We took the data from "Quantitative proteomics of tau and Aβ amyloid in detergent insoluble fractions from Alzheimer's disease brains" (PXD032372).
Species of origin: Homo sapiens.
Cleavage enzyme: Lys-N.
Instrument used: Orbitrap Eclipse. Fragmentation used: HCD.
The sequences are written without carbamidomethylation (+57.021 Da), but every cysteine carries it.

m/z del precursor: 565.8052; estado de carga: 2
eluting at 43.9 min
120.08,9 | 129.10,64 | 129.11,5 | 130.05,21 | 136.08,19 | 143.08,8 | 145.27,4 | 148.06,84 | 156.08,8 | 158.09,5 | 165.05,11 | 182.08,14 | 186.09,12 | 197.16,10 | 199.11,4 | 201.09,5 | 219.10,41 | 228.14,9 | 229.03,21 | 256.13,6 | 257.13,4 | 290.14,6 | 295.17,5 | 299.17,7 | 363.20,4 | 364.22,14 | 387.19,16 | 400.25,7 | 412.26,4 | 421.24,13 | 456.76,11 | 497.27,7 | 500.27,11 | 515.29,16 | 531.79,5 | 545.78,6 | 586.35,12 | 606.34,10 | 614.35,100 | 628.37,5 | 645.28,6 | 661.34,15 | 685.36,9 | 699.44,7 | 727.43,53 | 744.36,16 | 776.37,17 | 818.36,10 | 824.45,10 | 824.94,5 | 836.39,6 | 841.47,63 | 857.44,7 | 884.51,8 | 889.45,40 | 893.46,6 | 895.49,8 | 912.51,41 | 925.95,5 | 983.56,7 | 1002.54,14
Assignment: KVTADVINAAE (confidence 99%)
Mods: none | Monoisotopic mass: 1129.5979 Da | Cleavages seen: 7 of 10 | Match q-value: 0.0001 | Protein's organism: Homo sapiens | Order not fixed by the main ion series: K1-A4
Explained peaks: y1-18 (130.05), internal AA (143.08), y1 (148.06), internal NA-28 (158.09), internal NA (186.09), y2-18 (201.09), y2 (219.10), internal IN (228.14), internal NAA (257.13), y3 (290.14), internal INA (299.17), b7^2+ (364.22), internal VTAD (387.19), b4 (400.25), b8^2+ (421.24), b9^2+ (456.76), b5-18 (497.27), b5 (515.29), b6 (614.35), a7 (699.44), b7 (727.43), b8-17 (824.45), b8 (841.47), a9 (884.51), b9-17 (895.49), b9 (912.51), b10 (983.56)